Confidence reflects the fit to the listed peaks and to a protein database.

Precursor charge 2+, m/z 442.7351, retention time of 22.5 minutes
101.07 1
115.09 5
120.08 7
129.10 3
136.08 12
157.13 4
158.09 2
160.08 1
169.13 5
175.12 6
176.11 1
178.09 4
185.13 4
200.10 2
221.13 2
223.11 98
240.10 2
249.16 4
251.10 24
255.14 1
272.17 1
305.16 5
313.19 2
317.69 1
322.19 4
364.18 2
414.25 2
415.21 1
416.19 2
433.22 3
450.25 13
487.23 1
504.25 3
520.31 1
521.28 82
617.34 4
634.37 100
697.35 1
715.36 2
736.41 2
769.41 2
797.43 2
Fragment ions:
mz,ion
175.12,y1
322.19,y2
450.25,y3
521.28,y4
634.37,y5
317.69,y5²⁺
797.43,y6
251.10,b2
364.18,b3
158.09,y1-NH3
305.16,y2-NH3
433.22,y3-NH3
504.25,y4-NH3
617.34,y5-NH3
223.11,a2
157.13,IA-CO internal
185.13,IA internal
200.10,AQ internal
313.19,IAQ internal
101.07,Q immonium
120.08,F immonium
136.08,Y immonium
Best candidate: SYIAQFR
Estimated confidence: confident, 99%
Chemical formula: C41H61N11O11
Theoretical neutral mass: 883.4552 Da
Explained intensity: 90%
Organism: Akkermansia muciniphila

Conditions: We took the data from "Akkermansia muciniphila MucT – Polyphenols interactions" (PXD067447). Sample source (organism): Akkermansia muciniphila ATCC BAA-835. Conditions of this sample: strain: MucT (ATCC BAA-835); material: cells; medium: basal medium; treatment: vehicle control; time: 21 h. The peptides result from digestion with trypsin. MS instrument: Orbitrap Exploris 480 | fragmentation: HCD.